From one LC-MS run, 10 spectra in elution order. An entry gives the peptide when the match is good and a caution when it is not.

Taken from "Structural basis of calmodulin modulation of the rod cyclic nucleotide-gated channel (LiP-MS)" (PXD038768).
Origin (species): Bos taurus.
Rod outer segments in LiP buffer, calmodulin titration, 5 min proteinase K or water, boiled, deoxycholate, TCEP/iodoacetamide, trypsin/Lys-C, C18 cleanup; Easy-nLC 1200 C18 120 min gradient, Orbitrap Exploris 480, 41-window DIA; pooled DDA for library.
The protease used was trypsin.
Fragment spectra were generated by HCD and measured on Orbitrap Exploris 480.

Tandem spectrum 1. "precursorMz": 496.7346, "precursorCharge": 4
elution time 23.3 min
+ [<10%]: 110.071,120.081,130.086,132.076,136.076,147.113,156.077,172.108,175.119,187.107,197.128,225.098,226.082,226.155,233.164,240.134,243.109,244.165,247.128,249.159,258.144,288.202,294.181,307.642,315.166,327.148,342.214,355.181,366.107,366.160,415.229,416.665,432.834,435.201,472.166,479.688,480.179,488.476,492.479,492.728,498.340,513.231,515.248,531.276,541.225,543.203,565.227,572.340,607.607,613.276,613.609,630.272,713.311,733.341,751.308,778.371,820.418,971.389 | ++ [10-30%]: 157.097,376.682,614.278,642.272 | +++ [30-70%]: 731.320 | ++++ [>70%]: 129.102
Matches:
  KESKDEETNVDVAEKPK and a calcium ion in place of two protons (+37.947 Da), position not fixed by the fragments 0.40
Assigned peaks: [(129.102, "y1-H2O+"), (147.113, "y1+"), (244.165, "y2+"), (130.086, "y1-NH3+"), (492.728, "p-NH3++++ 13C"), (240.134, "b2-H2O+"), (258.144, "b2+"), (572.340, "y5+"), (492.479, "p-NH3++++"), (613.609, "b16+++ 13C"), (226.155, "y2-H2O+"), (613.276, "b16+++")]

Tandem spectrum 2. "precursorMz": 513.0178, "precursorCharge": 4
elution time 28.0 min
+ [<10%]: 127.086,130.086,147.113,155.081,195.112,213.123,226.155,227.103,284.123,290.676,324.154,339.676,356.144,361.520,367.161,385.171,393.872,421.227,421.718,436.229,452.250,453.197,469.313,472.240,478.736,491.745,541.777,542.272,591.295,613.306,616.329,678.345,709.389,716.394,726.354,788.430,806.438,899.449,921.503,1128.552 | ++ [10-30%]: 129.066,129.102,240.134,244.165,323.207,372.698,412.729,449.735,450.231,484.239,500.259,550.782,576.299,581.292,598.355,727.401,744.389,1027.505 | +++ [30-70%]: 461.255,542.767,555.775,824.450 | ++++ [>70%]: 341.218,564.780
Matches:
  GAGPHRPAPGETPPEEKPPK 0.99
Backbone bonds with an ion: 14 of 19
Peptide ends: one end was not made by the enzyme
Assigned peaks: [(564.780, "b12++"), (341.218, "y3+"), (824.450, "y7+"), (555.775, "b12-H2O++"), (461.255, "y8++"), (129.102, "y1-H2O+"), (449.735, "b10++"), (744.389, "b8+"), (244.165, "y2+"), (581.292, "int PPEEK"), (727.401, "y6+"), (412.729, "y7++"), (1027.505, "b11+"), (323.207, "y3-H2O+"), (598.355, "y5+"), (129.066, "b2+"), (576.299, "b6+"), (372.698, "b8++"), (484.239, "int PEEK"), (921.503, "y8+"), (147.113, "y1+"), (452.250, "y8-H2O++"), (469.313, "y4+"), (385.171, "int PGET"), (709.389, "y6-H2O+"), (284.123, "int PGE"), (195.112, "int PP"), (356.144, "int PEE"), (324.154, "int PPE"), (130.086, "y1-NH3+"), (155.081, "int GP"), (1128.552, "b12+"), (421.227, "b9++"), (453.197, "int PPEE"), (290.676, "y5-H2O++"), (806.438, "y7-H2O+"), (716.394, "a8+"), (678.345, "int PPEEKP"), (227.103, "int PE"), (226.155, "y2-H2O+"), (613.306, "b13++"), (127.086, "int GP-CO"), (726.354, "b15++")]

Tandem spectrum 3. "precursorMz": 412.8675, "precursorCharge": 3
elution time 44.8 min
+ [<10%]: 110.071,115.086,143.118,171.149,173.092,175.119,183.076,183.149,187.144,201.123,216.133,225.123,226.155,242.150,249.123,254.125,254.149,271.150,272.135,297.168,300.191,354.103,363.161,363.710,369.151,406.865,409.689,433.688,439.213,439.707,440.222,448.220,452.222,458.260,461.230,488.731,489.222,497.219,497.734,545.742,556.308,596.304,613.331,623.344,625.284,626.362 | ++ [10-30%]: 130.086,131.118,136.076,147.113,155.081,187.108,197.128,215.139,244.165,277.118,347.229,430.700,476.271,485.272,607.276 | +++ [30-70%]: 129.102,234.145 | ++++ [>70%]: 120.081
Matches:
  EIDLVNRDPK plus a calcium ion in place of two protons (+37.947 Da), site not determined 0.40
Assigned peaks: [(129.102, "y1-H2O+"), (147.113, "y1+"), (244.165, "y2+"), (130.086, "y1-NH3+"), (215.139, "a2+"), (489.222, "y8-NH3++"), (497.734, "y8++"), (226.155, "y2-H2O+"), (497.219, "b8++"), (488.731, "y8-H2O++"), (225.123, "b2-H2O+"), (440.222, "y7++"), (545.742, "b9++"), (406.865, "p-H2O+++")]

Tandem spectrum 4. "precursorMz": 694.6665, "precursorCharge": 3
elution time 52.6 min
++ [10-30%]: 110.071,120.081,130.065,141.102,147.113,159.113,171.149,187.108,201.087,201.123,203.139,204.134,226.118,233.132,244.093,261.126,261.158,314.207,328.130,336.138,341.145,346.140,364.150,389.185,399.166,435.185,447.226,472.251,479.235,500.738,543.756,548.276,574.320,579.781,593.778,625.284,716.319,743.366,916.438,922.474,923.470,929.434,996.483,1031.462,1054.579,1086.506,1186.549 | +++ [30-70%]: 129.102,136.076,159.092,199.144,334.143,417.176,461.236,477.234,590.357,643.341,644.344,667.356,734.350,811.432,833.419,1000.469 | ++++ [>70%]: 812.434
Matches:
  KVDK[Carbamidomethyl]NDEAEYVC[Carbamidomethyl]IAENK 0.20
  KVD[Carbamidomethyl]KNDEAEYVC[Carbamidomethyl]IAENK 0.15
  KVDKND[Carbamidomethyl]EAEYVC[Carbamidomethyl]IAENK 0.15
  KVDKNDE[Carbamidomethyl]AEYVC[Carbamidomethyl]IAENK 0.10
Localization is not certain.
Assigned peaks for the first candidate: [(136.076, "immonium Y"), (734.350, "y6+"), (129.102, "y1-H2O+"), (461.236, "y4+"), (833.419, "y7+"), (543.756, "b9++"), (1086.506, "b9+"), (996.483, "y8+"), (346.140, "int AEY-H2O"), (261.158, "y2+"), (574.320, "y5+"), (625.284, "b10++"), (479.235, "b8++"), (147.113, "y1+"), (364.150, "int AEY")]

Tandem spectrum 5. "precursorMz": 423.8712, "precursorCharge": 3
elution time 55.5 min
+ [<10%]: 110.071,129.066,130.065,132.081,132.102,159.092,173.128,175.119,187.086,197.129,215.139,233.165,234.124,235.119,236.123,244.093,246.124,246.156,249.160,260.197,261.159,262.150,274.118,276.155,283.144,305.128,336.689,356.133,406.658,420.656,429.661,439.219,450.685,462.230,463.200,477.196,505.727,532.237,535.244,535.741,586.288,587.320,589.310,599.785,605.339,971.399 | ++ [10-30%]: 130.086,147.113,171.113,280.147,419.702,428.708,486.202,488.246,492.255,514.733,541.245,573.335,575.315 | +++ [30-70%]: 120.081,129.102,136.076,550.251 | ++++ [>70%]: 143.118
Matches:
  AVAGDASESALLK plus a calcium ion in place of two protons (+37.947 Da), site not determined 0.90
Assigned peaks: [(143.118, "a2+"), (550.251, "y11++"), (129.102, "y1-H2O+"), (541.245, "y11-H2O++"), (130.086, "y1-NH3+"), (147.113, "y1+"), (171.113, "b2+"), (428.708, "y8++"), (514.733, "y10++"), (419.702, "y8-H2O++"), (505.727, "y10-H2O++"), (599.785, "y12++"), (244.093, "int AGD"), (260.197, "y2+")]

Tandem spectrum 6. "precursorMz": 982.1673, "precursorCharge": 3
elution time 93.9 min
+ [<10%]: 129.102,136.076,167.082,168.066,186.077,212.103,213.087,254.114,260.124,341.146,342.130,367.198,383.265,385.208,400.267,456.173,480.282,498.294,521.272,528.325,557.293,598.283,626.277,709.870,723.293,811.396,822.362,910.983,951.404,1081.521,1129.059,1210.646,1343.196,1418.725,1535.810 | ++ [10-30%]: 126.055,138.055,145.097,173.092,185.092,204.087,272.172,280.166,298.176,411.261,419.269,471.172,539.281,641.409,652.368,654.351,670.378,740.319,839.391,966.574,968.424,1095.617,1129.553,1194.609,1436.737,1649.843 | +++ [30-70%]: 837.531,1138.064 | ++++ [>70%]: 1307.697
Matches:
  TASPSLLPNEN[Deamidated]GINVEPDEEPVIQKPR 0.65
  TASPSLLPN[Deamidated]ENGINVEPDEEPVIQKPR 0.10
  TASPSLLPNENGIN[Deamidated]VEPDEEPVIQKPR 0.05
Localization is not certain.
Assigned peaks for the first candidate: [(1307.697, "y11+"), (1138.064, "y20++"), (837.531, "y7+"), (654.351, "y11++"), (1436.737, "y12+"), (173.092, "b2+"), (298.176, "int PSL"), (652.368, "b7-H2O+"), (272.172, "y2+"), (1095.617, "y9+"), (411.261, "int PSLL"), (1194.609, "y21++"), (1129.553, "y20-NH3++"), (471.172, "int EPDE"), (966.574, "y8+"), (280.166, "int PSL-H2O"), (670.378, "b7+"), (145.097, "a2+"), (1649.843, "y14+"), (641.409, "y5+"), (539.281, "b6-H2O+"), (185.092, "int SP"), (419.269, "y7++"), (626.277, "int PNEN[Deamidated]GI"), (528.325, "y4+"), (341.146, "int PNE"), (456.173, "int PNEN[Deamidated]"), (260.124, "b3+"), (400.267, "y3+"), (1535.810, "y13+"), (557.293, "b6+"), (213.087, "int PD"), (1210.646, "y10+"), (212.103, "int PN"), (1129.059, "y20-H2O++"), (1343.196, "y24++"), (167.082, "int SP-H2O"), (342.130, "int EPD"), (709.870, "y12-H2O++"), (1418.725, "y12-H2O+"), (385.208, "int SPSL")]

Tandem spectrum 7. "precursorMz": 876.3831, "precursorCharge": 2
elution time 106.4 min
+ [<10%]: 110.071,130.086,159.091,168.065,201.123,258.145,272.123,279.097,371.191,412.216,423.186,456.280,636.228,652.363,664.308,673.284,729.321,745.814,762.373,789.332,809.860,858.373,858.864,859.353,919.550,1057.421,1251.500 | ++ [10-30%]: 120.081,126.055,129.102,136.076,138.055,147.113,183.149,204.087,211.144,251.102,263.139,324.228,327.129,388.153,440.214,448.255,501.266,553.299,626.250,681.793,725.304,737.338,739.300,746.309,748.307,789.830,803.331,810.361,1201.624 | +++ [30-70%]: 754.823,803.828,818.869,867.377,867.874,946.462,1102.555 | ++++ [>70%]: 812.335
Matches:
  DYFGLVFQENPEQK with a calcium ion in place of two protons (+37.947 Da) (unlocalised) 0.40
Assigned peaks: [(867.874, "p-NH3++"), (818.869, "y13++"), (867.377, "p-H2O++"), (120.081, "immonium F"), (136.076, "immonium Y"), (810.361, "y13-NH3++"), (129.102, "y1-H2O+"), (251.102, "a2+"), (501.266, "y4+"), (737.338, "y12++"), (147.113, "y1+"), (258.145, "y2-NH3+"), (1251.500, "b10+"), (809.860, "y13-H2O++"), (1057.421, "y8+"), (279.097, "b2+"), (130.086, "y1-NH3+")]

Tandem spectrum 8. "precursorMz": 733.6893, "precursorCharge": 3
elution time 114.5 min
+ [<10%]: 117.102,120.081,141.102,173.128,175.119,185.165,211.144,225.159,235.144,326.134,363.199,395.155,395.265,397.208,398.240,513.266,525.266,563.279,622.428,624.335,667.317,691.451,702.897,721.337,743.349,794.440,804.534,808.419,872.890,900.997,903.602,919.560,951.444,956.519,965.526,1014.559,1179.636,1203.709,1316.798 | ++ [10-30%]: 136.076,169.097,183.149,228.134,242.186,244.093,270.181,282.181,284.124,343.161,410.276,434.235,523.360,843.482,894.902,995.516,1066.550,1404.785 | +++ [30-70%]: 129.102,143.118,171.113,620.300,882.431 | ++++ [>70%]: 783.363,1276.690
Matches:
  LSPITSDPTEAAAVGAVEASFK, carrying a calcium ion in place of two protons (+37.947 Da) at an undetermined site 0.40
Assigned peaks: [(129.102, "y1-H2O+"), (434.235, "y4-H2O+"), (270.181, "a3+"), (894.902, "y18++"), (563.279, "y5-H2O+"), (743.349, "y15++"), (120.081, "immonium F"), (363.199, "y3-H2O+"), (808.419, "y8+"), (173.128, "a2+"), (951.444, "y19++")]

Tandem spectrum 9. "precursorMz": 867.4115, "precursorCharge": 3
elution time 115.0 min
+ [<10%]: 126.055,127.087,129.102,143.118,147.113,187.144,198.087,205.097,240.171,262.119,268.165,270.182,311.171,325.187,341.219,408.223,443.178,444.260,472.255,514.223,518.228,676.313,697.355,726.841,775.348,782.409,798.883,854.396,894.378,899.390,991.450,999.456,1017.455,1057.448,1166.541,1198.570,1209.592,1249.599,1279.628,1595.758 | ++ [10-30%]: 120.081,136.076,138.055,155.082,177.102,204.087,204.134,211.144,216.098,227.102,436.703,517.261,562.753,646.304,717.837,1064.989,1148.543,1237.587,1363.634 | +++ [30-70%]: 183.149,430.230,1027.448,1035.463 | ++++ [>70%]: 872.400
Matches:
  GFGPIFEEQPINTIYPEESPEGK plus a sodium ion in place of a proton (+21.982 Da), site not determined 0.90
Assigned peaks: [(872.400, "y8+"), (1035.463, "y9+"), (1027.448, "b9+"), (430.230, "y4+"), (183.149, "int PI-CO"), (436.703, "y8++"), (177.102, "a2+"), (136.076, "immonium Y"), (120.081, "immonium F"), (517.261, "y5+"), (204.134, "y2+"), (646.304, "y6+"), (155.082, "int GP"), (1064.989, "y18++"), (1237.587, "b11+"), (1148.543, "y10+"), (1363.634, "y12+"), (227.102, "int PE"), (211.144, "int PI"), (216.098, "int NT"), (775.348, "y7+"), (127.087, "int GP-CO"), (325.187, "int PIN"), (854.396, "y8-H2O+"), (205.097, "b2+"), (129.102, "y1-H2O+"), (1249.599, "y11+"), (899.390, "b8+"), (1209.592, "a11+"), (991.450, "y17++"), (444.260, "a5+"), (443.178, "int PEES"), (198.087, "int NT-H2O"), (262.119, "b3+"), (999.456, "a9+"), (1017.455, "y9-H2O+"), (268.165, "int GPI"), (147.113, "y1+"), (1198.570, "y21++"), (472.255, "b5+")]

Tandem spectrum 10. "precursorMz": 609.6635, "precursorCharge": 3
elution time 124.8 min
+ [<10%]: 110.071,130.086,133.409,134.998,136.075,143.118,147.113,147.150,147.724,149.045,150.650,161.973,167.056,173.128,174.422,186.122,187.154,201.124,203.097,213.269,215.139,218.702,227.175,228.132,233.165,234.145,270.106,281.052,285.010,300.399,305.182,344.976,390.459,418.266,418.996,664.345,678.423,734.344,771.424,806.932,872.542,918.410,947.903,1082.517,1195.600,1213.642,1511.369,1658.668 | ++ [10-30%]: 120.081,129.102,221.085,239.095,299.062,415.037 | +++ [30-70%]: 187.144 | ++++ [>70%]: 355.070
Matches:
  TLATLNPESSLFIIASK with a sodium ion in place of a proton (+21.982 Da) (unlocalised) 0.90
Assigned peaks: [(187.144, "a2+"), (120.081, "immonium F"), (129.102, "y1-H2O+"), (418.266, "y4+"), (147.113, "y1+"), (215.139, "b2+"), (234.145, "y2+"), (305.182, "y3+"), (806.932, "y15++"), (1213.642, "y11+"), (201.124, "y4-NH3++"), (678.423, "y6+"), (664.345, "y12++"), (130.086, "y1-NH3+")]